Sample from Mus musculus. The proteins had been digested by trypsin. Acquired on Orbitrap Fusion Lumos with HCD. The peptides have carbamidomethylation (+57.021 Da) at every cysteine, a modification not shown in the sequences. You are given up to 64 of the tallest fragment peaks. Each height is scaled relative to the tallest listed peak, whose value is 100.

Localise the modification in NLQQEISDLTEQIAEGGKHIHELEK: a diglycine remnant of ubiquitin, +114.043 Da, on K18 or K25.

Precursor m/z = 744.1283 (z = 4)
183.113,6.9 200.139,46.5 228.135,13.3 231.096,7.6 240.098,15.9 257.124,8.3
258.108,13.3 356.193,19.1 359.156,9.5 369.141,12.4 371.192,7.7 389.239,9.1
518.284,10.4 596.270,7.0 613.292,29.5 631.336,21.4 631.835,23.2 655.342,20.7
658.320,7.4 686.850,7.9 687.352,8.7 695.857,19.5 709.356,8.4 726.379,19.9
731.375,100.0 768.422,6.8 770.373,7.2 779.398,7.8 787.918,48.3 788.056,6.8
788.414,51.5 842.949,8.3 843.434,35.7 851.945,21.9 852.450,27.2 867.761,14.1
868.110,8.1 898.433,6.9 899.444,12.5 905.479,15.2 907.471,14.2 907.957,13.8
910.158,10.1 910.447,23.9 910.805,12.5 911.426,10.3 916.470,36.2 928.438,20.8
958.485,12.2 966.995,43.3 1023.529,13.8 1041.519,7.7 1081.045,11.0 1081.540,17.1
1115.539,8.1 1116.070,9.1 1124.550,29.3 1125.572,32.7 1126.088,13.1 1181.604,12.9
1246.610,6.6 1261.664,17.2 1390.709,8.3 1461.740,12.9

The residue carrying it is K18: NLQQEISDLTEQIAEGGK(+114.04)HIHELEK. Compatible with y4 at 518.284, y5 at 655.342 and y7 at 905.479: K18. Not compatible: K25.

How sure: 99%
Peak labels: [(389.24, "y3 +LEK"), (518.28, "y4 +E"), (655.34, "y5 +H"), (768.42, "y6 +I"), (905.48, "y7 +H"), (1261.66, "y10 +GGK(+114.04)"), (631.34, "y10^2"), (1390.71, "y11 +E"), (695.86, "y11^2"), (1461.74, "y12 +A"), (731.38, "y12^2"), (787.92, "y13^2 +I"), (851.95, "y14^2 +Q"), (916.47, "y15^2 +E"), (967.00, "y16^2 +T"), (1023.53, "y17^2 +L"), (1081.05, "y18^2 +D"), (1124.55, "y19^2 +S"), (228.14, "b2 +NL"), (356.19, "b3 +Q"), (613.29, "b5 +QE"), (726.38, "b6 +I"), (928.44, "b8 +SD"), (1041.52, "b9 +L"), (686.85, "y11-H2O^2"), (687.35, "y11-NH3^2"), (779.40, "y13-NH3^2"), (842.95, "y14-H2O^2"), (843.43, "y14-NH3^2"), (907.47, "y15-H2O^2"), (907.96, "y15-NH3^2"), (958.49, "y16-NH3^2"), (596.27, "b5-NH3"), (709.36, "b6-NH3"), (200.14, "a2"), (231.10, "TE internal"), (240.10, "QE-H2O internal"), (257.12, "QQ internal"), (258.11, "QE internal"), (359.16, "TEQ internal"), (371.19, "QEI internal"), (631.84, "y10^2 isotope"), (788.41, "y13^2 isotope"), (852.45, "y14^2 isotope"), (1081.54, "y18^2 isotope")]